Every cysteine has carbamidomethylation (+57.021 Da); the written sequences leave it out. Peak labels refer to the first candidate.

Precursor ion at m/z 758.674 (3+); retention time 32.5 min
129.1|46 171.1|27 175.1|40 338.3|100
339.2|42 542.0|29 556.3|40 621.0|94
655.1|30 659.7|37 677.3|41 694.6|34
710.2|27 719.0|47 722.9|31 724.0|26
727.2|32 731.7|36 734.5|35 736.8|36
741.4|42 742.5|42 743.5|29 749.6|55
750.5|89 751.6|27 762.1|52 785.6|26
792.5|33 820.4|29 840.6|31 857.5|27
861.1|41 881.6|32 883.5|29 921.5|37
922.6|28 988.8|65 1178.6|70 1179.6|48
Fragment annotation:
mz,ion
621.0,b11²⁺
719.0,b13-H2O²⁺
677.3,b12²⁺
175.1,y1
556.3,b10²⁺
921.5,y7
792.5,b14²⁺
820.4,y6
Sequence: HRDQGDGDTEELTELQQM[Oxidation]R
Probability correct: 90%
Modifications: oxidation on M18 | Calculated mass: 2272.9979 Da | Matched intensity: 22% | Backbone bonds with an ion: 6 of 18 | Protein's organism: Toxoplasma gondii | Observed mass: 2273.000 Da

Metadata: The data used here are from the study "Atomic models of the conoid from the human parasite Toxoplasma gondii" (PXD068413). The biological material was derived from Toxoplasma gondii. The digestion used trypsin. Run on Orbitrap Eclipse. MS2 resolution: low (0.5 m/z tolerance).